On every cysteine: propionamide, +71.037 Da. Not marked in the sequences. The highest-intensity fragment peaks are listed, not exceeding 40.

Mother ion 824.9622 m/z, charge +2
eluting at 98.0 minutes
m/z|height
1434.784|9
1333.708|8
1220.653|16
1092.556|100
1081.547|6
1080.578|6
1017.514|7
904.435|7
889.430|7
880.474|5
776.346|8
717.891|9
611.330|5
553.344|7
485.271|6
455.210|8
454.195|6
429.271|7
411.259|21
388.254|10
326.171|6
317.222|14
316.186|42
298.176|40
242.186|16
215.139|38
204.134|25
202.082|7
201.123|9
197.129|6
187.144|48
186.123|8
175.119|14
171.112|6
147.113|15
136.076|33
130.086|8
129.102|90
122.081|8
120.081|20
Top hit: TITLKPDELSYALGK, very strong, 99%
Modified residues: none
Chemical formula: C75H125N17O24
Calculated mass: 1647.9083 Da
Precursor mass error: +0.9 ppm
Cleavages seen: 9 of 14
Protein: K Homology domain-containing protein (PANT1444_LOCUS9049, A0A7S0EI37)
Position in protein: 38-52
Residues the ladder does not order: T1-I2, P6-D7, E8-Y11
Interpreted peaks:
y10	1092.556
y1-18	129.102
a2	187.144
b3	316.186
b3-18	298.176
b2	215.139
imm(Y)	136.076
y2	204.134
b4-18	411.259
int(LK)	242.186
y11	1220.653
y1	147.113
y3	317.222
y4	388.254
y13	1434.784
int(LS)	201.123
y13^2	717.891
int(PDEL)	455.210
y1-17	130.086
y2-18	186.123
b4	429.271
b2-18	197.129
int(LG)	171.112
y8	880.474

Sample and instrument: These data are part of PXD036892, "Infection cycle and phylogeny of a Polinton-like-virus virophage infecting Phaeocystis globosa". The sample: method: Q Exactive HF. The digestion used trypsin. Precursor fragmentation: HCD.